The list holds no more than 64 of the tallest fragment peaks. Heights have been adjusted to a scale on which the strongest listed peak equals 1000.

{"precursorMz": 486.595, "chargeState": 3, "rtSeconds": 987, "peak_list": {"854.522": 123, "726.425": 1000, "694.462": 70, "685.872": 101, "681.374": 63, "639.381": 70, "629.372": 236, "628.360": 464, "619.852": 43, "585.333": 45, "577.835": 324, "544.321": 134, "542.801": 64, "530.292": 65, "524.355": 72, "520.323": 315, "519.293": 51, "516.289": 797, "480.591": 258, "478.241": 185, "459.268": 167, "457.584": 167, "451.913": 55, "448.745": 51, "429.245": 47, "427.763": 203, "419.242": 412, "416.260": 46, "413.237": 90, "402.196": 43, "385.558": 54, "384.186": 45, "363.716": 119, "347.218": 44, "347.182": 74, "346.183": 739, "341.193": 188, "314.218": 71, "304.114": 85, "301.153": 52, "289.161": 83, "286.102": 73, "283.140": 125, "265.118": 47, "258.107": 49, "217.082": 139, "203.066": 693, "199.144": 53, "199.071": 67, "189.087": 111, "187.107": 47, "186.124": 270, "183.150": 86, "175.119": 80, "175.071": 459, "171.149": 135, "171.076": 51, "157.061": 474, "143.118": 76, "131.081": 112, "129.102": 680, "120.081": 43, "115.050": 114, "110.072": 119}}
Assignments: 115.050: internal-GG, 175.071: a2, 175.119: y1, 186.124: internal-GK, 189.087: internal-DT-28, 199.071: internal-DT-18, 203.066: b2, 217.082: internal-DT, 286.102: b3-18, 289.161: y3, 301.153: internal-DGK, 304.114: b3, 314.218: internal-GKK, 346.183: y4, 363.716: y8(2+), 385.558: y12(3+), 402.196: internal-TDGK, 419.242: y13(3+), 427.763: y9(2+), 429.245: internal-DGKK, 457.584: y14(3+), 459.268: y5, 480.591: prec-18(3+), 516.289: y6, 520.323: y11(2+), 577.835: y12(2+), 619.852: y13-17(2+), 628.360: y13(2+), 629.372: y7, 685.872: y14(2+), 726.425: y8, 854.522: y9
What it could be:
1. SDTDGKKPLGLGGGR	99%
Elemental formula: C60H104N20O22; Calculated mass: 1456.7634 Da; Cleavages seen: 12 of 14; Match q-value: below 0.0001; Taxon: Paracoccus denitrificans; Neutral mass: 1456.763 Da

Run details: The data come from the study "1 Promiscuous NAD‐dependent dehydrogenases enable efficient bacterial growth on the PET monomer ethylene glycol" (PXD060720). This sample is of Paracoccus denitrificans SD1 origin. Recorded for this sample: material: cells. The digestion used trypsin. The instrument was Orbitrap Exploris 480, and the fragmentation method was HCD.